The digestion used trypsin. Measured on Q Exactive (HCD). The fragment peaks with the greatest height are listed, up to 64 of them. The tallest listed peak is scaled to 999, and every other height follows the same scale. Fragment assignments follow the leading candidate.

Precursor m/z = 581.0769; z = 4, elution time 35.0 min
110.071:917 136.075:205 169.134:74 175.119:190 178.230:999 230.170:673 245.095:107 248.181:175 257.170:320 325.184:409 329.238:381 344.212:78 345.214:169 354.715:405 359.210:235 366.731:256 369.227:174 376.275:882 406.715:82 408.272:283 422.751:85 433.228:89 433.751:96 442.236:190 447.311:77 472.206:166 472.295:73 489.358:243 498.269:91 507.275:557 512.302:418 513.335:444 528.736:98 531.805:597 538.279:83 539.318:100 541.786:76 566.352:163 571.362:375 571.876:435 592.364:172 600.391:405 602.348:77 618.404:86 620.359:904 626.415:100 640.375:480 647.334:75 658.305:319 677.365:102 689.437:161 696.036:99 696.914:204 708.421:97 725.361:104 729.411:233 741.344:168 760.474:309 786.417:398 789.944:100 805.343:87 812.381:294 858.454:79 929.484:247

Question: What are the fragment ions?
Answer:
m/z 376.275: y1+ +K[TMT6plex]
m/z 513.335: y2+ +H
m/z 257.170: y2++
m/z 626.415: y3+ +L
m/z 620.359: y9++
m/z 329.238: b1+ +[TMT6plex]-V
m/z 600.391: b4+ +TLG
m/z 369.227: b5++ +H
m/z 433.751: b6++ +E
m/z 498.269: b7++ +E
m/z 541.786: b8++ +S
m/z 647.334: b10-H2O++
m/z 110.071: imm. H
m/z 230.170: tag ion

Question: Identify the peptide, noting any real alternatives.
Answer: [TMT6plex]-VTLGHEESQTSSPLLHK[TMT6plex] [confident]

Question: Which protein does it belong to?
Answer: Protein chibby homolog 2 (Cby2, Q6AXV6), residues 204 to 220.

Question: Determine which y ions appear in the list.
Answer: y1, y2, y3 and y9.